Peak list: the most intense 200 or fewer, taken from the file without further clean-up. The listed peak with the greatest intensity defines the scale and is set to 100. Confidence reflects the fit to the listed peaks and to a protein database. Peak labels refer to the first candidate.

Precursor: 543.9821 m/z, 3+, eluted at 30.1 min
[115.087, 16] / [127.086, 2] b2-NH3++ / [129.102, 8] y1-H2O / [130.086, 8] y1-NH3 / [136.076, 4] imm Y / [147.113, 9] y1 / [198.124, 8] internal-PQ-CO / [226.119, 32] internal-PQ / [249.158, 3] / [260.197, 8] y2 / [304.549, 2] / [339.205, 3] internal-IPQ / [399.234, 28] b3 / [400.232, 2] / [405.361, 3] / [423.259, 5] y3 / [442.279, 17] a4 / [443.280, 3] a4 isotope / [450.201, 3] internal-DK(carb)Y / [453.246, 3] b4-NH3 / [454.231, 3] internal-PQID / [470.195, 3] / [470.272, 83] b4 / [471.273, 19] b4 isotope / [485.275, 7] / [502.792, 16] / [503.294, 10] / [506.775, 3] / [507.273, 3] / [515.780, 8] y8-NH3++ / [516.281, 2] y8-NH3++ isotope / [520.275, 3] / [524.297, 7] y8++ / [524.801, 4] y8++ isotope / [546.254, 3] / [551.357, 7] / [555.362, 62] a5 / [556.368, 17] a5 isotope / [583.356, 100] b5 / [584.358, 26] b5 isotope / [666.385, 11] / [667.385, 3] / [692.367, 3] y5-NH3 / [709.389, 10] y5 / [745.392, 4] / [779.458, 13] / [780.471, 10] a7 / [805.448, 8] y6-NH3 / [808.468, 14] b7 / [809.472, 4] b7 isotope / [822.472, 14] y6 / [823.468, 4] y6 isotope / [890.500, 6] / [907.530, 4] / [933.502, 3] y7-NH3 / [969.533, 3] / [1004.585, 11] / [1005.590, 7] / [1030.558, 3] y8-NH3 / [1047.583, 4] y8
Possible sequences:
- RIEAIPQIDK(carb)YLK, probability 0.70
Measured neutral mass: 1628.924 Da

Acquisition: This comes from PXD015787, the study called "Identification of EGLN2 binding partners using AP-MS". The sample derives from Homo sapiens. Experimental condition: material: cell lysate GST pull-down; extract: GST affinity purification, tryptic peptides. Protein cleavage by trypsin. MS/MS on Q Exactive, fragmentation by HCD.